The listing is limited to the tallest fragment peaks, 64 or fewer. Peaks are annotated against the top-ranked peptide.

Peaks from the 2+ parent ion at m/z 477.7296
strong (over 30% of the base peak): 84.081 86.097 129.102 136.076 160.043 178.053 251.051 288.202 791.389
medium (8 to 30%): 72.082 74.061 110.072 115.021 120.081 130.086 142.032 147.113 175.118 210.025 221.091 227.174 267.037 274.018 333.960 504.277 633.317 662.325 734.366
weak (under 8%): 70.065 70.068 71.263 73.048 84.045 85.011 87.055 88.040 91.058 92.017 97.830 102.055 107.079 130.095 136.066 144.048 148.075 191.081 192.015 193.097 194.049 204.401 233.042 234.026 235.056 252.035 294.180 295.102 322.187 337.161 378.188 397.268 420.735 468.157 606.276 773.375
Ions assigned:
mz,ion
175.118,y(1)
288.202,y(2)
504.277,y(4)
633.317,y(5)
734.366,y(6)
791.389,y(7)
221.091,b(2)
773.375,y(7)-H2O
193.097,a(2)
74.061,imm T
84.045,imm E-H2O
86.097,imm L/I
88.040,imm D
102.055,imm E
136.076,imm Y
Proposed peptides:
* YGTETDIR - 0.99
Modifications: none
Mass error: -0.8 ppm
Explained intensity: 36%
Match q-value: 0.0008
Observed mass: 953.445 Da
Residues whose order the peaks leave open: T5-D6

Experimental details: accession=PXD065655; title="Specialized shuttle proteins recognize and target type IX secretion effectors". The sample originates from Flavobacterium johnsoniae. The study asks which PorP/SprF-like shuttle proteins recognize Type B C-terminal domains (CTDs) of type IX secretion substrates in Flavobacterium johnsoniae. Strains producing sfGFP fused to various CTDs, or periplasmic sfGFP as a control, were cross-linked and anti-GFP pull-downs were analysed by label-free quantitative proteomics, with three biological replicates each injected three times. Sample conditions: strain: CJ1827 (streptomycin-resistant derivative of ATCC 17061); material: cell lysate; medium: Casitone Yeast Extract (CYE); extract: anti-GFP co-immunoprecipitation after DSSO cross-linking. Proteolysis was carried out with trypsin. Spectrometer: Q Exactive Plus. Note that fragments of known charge are reported as if singly charged.